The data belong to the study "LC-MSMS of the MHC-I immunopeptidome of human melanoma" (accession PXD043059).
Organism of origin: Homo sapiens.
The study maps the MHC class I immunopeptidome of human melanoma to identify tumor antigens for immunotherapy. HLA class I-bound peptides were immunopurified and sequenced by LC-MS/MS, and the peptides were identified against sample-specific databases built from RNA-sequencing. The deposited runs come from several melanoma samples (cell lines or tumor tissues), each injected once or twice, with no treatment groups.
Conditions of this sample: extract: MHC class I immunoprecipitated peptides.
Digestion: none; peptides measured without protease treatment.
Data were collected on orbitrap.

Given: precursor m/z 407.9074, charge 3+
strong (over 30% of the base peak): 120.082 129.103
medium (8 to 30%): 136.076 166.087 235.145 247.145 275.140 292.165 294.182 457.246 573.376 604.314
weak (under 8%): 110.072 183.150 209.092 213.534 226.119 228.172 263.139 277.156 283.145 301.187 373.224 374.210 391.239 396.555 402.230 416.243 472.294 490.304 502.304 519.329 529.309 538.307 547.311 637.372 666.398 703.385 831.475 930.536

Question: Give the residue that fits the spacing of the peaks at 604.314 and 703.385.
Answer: The gap is 99.071, which matches valine (V), residue mass 99.068.

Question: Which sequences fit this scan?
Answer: KYVKVFYKF, probability 0.99

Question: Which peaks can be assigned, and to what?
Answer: 120.082 -> imm(F) | 136.076 -> imm(Y) | 166.087 -> y1 | 228.172 -> internal VK | 235.145 -> internal YV-CO | 247.145 -> internal VF | 263.139 -> internal YV | 275.140 -> b2-NH3 | 277.156 -> y2-NH3 | 292.165 -> b2 | 294.182 -> y2 | 301.187 -> b5-NH3^2+ | 373.224 -> b3-H2O | 374.210 -> b3-NH3 | 391.239 -> b3 | 402.230 -> p-NH3^3+ | 416.243 -> y6^2+ | 457.246 -> y3 | 490.304 -> internal YVKV | 502.304 -> b4-NH3 | 519.329 -> b4 | 538.307 -> internal KVFY | 547.311 -> y8^2+ | 604.314 -> y4 | 703.385 -> y5 | 831.475 -> y6 | 930.536 -> y7

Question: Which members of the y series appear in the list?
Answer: y1, y2, y3, y4, y5, y6, y7 and y8.

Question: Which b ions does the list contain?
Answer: b2, b3 and b4.

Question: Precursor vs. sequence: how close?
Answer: Calculated m/z 407.9059 implies an error of +3.8 ppm.